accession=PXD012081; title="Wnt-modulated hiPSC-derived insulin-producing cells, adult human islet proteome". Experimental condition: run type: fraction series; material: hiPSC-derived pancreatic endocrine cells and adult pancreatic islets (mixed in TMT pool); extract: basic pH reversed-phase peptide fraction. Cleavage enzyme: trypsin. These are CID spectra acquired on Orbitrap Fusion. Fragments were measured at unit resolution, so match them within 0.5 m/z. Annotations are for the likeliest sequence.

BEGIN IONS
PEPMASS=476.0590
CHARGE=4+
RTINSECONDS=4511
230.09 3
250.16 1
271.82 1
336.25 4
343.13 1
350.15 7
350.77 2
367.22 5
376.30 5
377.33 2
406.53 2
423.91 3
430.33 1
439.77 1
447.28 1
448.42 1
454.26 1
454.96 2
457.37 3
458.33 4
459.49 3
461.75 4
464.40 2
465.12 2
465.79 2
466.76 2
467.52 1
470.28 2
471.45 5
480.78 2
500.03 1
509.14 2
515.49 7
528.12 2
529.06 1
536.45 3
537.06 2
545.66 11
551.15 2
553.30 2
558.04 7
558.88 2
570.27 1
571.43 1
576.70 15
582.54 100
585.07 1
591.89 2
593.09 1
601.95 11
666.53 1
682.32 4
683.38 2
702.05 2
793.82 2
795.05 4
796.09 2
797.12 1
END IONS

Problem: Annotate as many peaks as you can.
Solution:
y1 376.30
y5²⁺ 545.66
y6²⁺ 601.95
b8-NH3²⁺ 576.70
y1 13C 377.33

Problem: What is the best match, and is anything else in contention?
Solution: (tmt)-LRAEIENIK(tmt)K(tmt)
Estimated confidence: very strong, 99%
Also possible: none

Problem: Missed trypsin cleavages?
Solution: No cut occurred after R2 and K9, so the count is 2.

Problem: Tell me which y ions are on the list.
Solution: y1, y5 and y6.

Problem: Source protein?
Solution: Keratin, type II cytoskeletal 4 (KRT4, P19013), residues 365 to 374.